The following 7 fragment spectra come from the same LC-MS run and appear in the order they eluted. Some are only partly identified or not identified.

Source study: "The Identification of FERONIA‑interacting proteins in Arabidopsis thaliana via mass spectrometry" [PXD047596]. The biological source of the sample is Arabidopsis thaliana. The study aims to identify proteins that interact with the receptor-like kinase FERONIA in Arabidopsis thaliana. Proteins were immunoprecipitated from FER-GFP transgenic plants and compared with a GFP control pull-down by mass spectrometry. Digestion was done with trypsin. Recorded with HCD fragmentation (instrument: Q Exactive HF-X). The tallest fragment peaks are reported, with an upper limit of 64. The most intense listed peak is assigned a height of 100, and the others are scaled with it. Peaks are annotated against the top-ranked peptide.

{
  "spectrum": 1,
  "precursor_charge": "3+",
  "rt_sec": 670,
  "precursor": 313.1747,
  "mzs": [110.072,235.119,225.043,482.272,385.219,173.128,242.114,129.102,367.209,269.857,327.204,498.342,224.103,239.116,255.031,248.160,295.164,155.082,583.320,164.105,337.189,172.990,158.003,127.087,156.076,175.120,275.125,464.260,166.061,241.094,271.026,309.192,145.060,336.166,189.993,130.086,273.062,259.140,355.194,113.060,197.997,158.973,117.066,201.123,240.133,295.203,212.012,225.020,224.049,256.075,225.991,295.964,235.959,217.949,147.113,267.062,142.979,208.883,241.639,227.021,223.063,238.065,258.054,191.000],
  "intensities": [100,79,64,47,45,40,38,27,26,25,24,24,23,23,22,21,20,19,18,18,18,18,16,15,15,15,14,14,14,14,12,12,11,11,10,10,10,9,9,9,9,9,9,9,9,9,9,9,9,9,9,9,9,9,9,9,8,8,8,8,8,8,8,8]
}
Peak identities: 147.113 = y1 +K, 248.160 = y2 +T, 385.219 = y3 +H, 482.272 = y4 +P, 241.639 = y4^2, 583.320 = y5 +T, 155.082 = b2 +PG, 242.114 = b3 +S, 355.194 = b4 +I, 129.102 = y1-H2O, 130.086 = y1-NH3, 367.209 = y3-H2O, 464.260 = y4-H2O, 224.103 = b3-H2O, 337.189 = b4-H2O, 127.087 = a2, 327.204 = a4, 336.166 = int(TPH), 110.072 = immonium H
Putative peptide: PGSITPHTK - 99%
Formula: C41H68N12O13
Precursor mass error: -0.6 ppm

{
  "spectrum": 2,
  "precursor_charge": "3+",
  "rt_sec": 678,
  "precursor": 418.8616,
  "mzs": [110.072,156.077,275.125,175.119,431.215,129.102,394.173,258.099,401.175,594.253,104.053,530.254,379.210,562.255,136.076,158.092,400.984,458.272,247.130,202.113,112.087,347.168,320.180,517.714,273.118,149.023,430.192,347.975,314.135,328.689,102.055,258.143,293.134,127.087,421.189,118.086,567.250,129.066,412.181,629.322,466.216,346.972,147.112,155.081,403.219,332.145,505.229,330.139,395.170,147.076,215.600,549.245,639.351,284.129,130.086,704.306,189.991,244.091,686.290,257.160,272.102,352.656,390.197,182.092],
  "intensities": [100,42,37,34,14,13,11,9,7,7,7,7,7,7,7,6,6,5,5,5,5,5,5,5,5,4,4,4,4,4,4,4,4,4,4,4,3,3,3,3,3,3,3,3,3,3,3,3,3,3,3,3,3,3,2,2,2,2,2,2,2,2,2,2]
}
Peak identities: 147.112 = y1 +K, 390.197 = y3 +N[Deamidated]Q, 594.253 = y5 +GM[Oxidation], 347.168 = y6^2 +V, 275.125 = b2 +HH, 332.145 = b3 +G, 431.215 = b4 +V, 562.255 = b5 +M, 129.102 = y1-H2O, 130.086 = y1-NH3, 257.160 = y2-H2O, 258.143 = y2-NH3, 530.254 = y5-CH4SO, 629.322 = y6-CH4SO, 314.135 = b3-H2O, 247.130 = a2, 403.219 = a4, 244.091 = int(N[Deamidated]Q), 104.053 = immonium M, 110.072 = immonium H
Putative peptide: HHGVMVGM[Oxidation]N[Deamidated]QK - 95%
Formula: C51H83N17O16S2
Precursor mass error: -1.2 ppm

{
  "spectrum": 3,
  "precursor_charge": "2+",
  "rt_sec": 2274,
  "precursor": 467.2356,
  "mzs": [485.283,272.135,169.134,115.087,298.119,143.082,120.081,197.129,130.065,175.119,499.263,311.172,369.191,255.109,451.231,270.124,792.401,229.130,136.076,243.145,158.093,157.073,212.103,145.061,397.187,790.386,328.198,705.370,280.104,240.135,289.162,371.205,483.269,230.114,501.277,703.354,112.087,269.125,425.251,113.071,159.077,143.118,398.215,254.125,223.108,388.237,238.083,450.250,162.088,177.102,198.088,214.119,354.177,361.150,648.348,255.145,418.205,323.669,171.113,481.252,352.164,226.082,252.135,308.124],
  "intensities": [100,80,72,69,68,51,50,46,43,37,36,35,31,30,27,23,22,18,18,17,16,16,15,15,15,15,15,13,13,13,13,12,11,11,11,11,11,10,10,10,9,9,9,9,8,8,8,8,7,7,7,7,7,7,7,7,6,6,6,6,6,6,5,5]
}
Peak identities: 175.119 = y1 +R, 289.162 = y2 +N, 323.669 = y5^2 +SRN, 703.354 = y6 +G, 790.386 = y7 +S, 143.082 = b2 +AA, 230.114 = b3 +S, 158.093 = y1-NH3, 272.135 = y2-NH3, 212.103 = b3-H2O, 269.125 = b4-H2O, 115.087 = a2, 112.087 = immonium R-NH3
Putative peptide: AASGSRNNR via the M+1 peak - 98%
Formula: C34H61N17O14

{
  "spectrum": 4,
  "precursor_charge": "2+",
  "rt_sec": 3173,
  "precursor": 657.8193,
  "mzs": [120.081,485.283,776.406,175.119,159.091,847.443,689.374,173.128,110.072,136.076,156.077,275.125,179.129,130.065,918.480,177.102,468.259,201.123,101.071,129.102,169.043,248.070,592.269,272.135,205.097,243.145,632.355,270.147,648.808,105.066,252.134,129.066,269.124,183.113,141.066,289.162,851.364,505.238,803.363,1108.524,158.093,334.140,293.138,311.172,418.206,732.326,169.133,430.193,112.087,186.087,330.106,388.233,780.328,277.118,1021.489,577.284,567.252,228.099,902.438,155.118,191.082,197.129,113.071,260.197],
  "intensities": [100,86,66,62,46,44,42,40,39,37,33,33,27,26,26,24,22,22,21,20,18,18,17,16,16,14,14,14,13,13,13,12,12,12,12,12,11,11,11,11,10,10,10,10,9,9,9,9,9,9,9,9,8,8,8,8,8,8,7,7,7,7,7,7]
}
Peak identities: no assignments
Putative peptide: none found

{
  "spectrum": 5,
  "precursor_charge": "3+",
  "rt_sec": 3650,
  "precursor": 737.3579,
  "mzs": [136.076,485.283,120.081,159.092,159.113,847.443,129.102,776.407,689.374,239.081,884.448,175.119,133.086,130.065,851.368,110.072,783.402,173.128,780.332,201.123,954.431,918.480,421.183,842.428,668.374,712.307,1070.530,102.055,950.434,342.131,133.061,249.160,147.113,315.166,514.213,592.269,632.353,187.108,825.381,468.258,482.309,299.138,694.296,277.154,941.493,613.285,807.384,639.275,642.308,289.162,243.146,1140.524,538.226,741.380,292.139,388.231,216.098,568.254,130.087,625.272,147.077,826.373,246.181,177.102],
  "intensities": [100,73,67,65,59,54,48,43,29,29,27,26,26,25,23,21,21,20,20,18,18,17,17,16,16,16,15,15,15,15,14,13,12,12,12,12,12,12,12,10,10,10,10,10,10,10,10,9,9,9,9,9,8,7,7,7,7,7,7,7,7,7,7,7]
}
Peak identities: 147.113 = y1 +K, 246.181 = y2 +V, 173.128 = y3^2 +V, 482.309 = y4 +H, 668.374 = y6 +GE, 783.402 = y7 +D, 884.448 = y8 +T, 1070.530 = y9 +W, 187.108 = b2 +SV, 1140.524 = b11, 129.102 = y1-H2O, 130.087 = y1-NH3, 159.113 = a2, 292.139 = int(PGH), 421.183 = int(PGHE), 568.254 = int(PGHEF), 625.272 = int(PGHEFG), 102.055 = immonium E, 110.072 = immonium H, 120.081 = immonium F, 159.092 = immonium W
Putative peptide: SVPGHEFGSIEWTDGEHVVK - 90%
Formula: C99H144N26O32
Precursor mass error: +3.6 ppm

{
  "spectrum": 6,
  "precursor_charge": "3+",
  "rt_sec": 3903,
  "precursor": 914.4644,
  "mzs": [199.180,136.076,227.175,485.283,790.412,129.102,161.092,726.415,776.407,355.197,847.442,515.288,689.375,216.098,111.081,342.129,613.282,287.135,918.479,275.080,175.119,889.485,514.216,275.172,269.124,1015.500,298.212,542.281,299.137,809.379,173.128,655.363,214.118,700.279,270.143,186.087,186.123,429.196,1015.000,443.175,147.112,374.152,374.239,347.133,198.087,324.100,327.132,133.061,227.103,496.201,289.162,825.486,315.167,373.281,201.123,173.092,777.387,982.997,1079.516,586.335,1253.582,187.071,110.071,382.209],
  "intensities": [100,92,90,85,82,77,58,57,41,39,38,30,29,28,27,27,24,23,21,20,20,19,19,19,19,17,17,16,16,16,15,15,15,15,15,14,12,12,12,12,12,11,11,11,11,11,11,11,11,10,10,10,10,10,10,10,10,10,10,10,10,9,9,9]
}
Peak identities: 147.112 = y1 +K, 275.172 = y3 +GA, 374.239 = y4 +V, 790.412 = y8, 889.485 = y9 +V, 1015.000 = y20^2, 1079.516 = y21^2 +E, 227.175 = b2 +IL, 298.212 = b3 +A, 129.102 = y1-H2O, 201.123 = y2-NH3, 726.415 = y8-CH4SO, 825.486 = y9-CH4SO, 982.997 = y20-CH4SO^2, 199.180 = a2, 269.124 = int(ANT-H2O), 270.143 = int(PAT), 287.135 = int(ANT), 429.196 = int(GEEL), 110.071 = immonium H, 1015.500 = y20^2 M+1
Putative peptide: ILANTAESGEELTADSHLVPATM[Oxidation]VGAK - 90%
Formula: C116H193N31O43S
Precursor mass error: +4.5 ppm

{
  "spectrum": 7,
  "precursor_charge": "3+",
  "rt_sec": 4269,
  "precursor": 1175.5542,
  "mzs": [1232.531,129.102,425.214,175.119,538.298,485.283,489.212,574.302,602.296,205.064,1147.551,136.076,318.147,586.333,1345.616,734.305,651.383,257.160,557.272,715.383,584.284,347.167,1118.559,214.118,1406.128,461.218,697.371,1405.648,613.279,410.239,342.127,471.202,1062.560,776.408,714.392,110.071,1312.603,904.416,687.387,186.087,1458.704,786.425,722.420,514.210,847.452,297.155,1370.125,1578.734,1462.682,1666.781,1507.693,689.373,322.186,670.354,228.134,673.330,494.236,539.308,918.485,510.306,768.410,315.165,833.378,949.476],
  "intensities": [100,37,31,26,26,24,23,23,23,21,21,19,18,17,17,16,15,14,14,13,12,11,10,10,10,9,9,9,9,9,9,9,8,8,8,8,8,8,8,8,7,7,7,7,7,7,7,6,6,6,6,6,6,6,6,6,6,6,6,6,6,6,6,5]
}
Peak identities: 175.119 = y1 +R, 347.167 = y3 +GD, 734.305 = y7, 833.378 = y8 +V, 904.416 = y9 +A, 1232.531 = y12 +PAC[Carbamidomethyl], 1345.616 = y13 +I, 1458.704 = y14 +L, 1666.781 = y16 +AH, 1147.551 = y23^2, 1312.603 = y27^2, 186.087 = b3 +AGG, 489.212 = b6 +VGM[Oxidation], 602.296 = b7 +I, 715.383 = b8 +L, 786.425 = b9 +A, 1578.734 = y15-NH3, 425.214 = b6-CH4SO, 471.202 = b6-H2O, 538.298 = b7-CH4SO, 584.284 = b7-H2O, 651.383 = b8-CH4SO, 697.371 = b8-H2O, 722.420 = b9-CH4SO, 768.410 = b9-H2O, 461.218 = a6, 574.302 = a7, 687.387 = a8, 205.064 = int(GM[Oxidation]), 214.118 = int(GGV), 228.134 = int(AVG), 315.165 = int(AVGS), 318.147 = int(GM[Oxidation]I), 322.186 = int(AHL), 110.071 = immonium H
Putative peptide: AGGVGM[Oxidation]ILANGASN[Deamidated]GEGLVGDAHLIPAC[Carbamidomethyl]AVGSNEGDR via the M+1 peak - 85%
Formula: C144H235N45O54S2